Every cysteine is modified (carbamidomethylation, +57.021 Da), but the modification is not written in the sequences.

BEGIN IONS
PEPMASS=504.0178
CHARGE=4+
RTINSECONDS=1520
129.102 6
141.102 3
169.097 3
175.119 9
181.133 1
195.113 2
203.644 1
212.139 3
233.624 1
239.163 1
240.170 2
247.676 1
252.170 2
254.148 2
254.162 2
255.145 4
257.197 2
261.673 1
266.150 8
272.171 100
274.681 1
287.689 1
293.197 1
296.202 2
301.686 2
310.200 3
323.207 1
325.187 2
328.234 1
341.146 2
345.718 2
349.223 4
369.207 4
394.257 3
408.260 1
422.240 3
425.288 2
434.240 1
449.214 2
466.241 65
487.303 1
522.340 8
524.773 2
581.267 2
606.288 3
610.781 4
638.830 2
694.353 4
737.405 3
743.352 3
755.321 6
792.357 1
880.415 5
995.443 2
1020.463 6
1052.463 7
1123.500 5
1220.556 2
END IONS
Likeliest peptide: KKPPAPAGN(deam)GELDPPRDPR [more likely than not]
Precursor neutral mass: 2012.042 Da
Labelled peaks: {"b2++": 129.102, "internal-PA-CO": 141.102, "internal-PA": 169.097, "y1": 175.119, "internal-PP": 195.113, "b2-NH3": 240.170, "y2-H2O": 254.162, "y2-NH3": 255.145, "b2": 257.197, "b5++": 261.673, "internal-PPA": 266.150, "y2": 272.171, "b6-NH3++": 301.686, "b6++": 310.200, "internal-KPP": 323.207, "internal-PAGN(deam)": 341.146, "b7++": 345.718, "y6++": 369.207, "internal-PPAPA": 434.240, "internal-DPPR": 466.241, "b5": 522.340, "b11++": 524.773, "b13++": 638.830, "y6": 737.405}

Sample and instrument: Proteolytic enzyme: trypsin. Instrument for these spectra: Orbitrap Fusion.